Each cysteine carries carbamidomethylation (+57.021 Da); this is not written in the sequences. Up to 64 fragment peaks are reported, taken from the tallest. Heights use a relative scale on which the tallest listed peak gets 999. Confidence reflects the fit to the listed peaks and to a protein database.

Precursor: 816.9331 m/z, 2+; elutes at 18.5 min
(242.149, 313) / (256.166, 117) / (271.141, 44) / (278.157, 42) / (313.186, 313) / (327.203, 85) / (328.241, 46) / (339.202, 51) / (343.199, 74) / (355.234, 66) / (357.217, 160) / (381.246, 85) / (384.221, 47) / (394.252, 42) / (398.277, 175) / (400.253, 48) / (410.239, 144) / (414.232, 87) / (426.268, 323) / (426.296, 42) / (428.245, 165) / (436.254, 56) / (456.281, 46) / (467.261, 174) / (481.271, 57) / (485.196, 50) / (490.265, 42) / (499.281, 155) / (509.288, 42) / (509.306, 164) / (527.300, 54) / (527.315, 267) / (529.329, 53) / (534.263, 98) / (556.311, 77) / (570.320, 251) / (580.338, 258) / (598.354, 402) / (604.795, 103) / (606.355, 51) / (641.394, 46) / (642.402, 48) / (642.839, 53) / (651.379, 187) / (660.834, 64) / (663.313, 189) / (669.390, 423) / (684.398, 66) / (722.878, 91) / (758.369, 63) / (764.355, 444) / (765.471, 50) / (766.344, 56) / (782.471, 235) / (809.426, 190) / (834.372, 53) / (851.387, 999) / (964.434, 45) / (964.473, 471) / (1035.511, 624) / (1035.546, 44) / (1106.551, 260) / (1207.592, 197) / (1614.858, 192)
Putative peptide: AVAALTAAISTENAAMK
Estimated confidence: 99%
Runners-up: none found
Modifications: none | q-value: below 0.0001 | Source protein: Uncharacterized protein (Amuc_0495, B2UNW3) | Species: Akkermansia muciniphila | Residues whose order the peaks leave open: A1-A3, N13-A15, M16-K17
Peak identities:
- b3, 242.149
- int(AAL), 256.166
- y2, 278.157
- b4, 313.186
- int(AAIS), 343.199
- int(VAAL), 355.234
- a5, 398.277
- b5, 426.268
- b6-18, 509.306
- b6, 527.315
- y5, 534.263
- b7-18, 580.338
- b7, 598.354
- a8, 641.394
- b8-18, 651.379
- y13^2+, 660.834
- y6, 663.313
- b8, 669.390
- y15-18^2+, 722.878
- y7, 764.355
- b9, 782.471
- y8-17, 834.372
- y8, 851.387
- y9, 964.473
- y10, 1035.511
- y11, 1106.551
- y12, 1207.592

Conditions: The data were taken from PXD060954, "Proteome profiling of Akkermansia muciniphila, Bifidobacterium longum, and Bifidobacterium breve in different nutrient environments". Sample origin: Akkermansia muciniphila ATCC BAA-835. Digested with trypsin. Data acquired on timsTOF Pro.